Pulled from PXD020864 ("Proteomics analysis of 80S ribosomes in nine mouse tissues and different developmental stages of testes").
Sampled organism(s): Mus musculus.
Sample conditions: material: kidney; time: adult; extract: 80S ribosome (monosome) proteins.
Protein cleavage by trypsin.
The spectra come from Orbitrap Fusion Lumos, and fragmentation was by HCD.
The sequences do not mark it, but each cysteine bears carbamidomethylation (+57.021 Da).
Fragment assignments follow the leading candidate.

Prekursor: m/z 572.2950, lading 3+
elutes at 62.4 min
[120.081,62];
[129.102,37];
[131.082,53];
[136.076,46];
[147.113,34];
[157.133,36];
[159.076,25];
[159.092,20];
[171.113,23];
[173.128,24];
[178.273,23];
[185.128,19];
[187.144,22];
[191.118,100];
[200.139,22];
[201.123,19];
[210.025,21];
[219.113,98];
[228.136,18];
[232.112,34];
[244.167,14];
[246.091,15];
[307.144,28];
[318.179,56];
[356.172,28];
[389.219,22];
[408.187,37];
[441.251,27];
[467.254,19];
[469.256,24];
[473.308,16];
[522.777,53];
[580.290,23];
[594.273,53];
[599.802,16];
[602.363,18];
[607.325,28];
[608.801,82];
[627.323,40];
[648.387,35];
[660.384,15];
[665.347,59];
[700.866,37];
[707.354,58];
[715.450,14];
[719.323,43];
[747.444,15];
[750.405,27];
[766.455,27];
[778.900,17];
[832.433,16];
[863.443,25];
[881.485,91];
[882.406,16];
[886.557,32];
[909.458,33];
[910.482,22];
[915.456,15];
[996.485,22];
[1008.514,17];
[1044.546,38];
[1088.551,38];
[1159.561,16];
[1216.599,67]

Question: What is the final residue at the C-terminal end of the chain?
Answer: Lysine (K).

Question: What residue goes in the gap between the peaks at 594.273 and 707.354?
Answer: It works out to 113.081, which fits leucine or isoleucine (L/I) (residue mass 113.084).

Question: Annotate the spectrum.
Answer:
120.08,immonium F
129.10,y(1)-H2O
131.08,a(2)
147.11,y(1)
159.08,b(2)
159.09,immonium W
307.14,y(2)
356.17,int(FAH)
408.19,y(3)
469.26,int(FAHL)
594.27,y(4)
627.32,b(6)
707.35,y(5)
778.90,y(13)++
863.44,y(7)
909.46,b(9)
1008.51,b(10)
1088.55,y(9)

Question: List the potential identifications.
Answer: SAFAHLPQGVLWTCK [0.99]

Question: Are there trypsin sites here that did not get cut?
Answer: None present.

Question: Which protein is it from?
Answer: UDP-glucuronosyltransferase 3A1 (Ugt3a1, Q3UP75), residues 318 to 332; it is shared, with other genes numbering 1.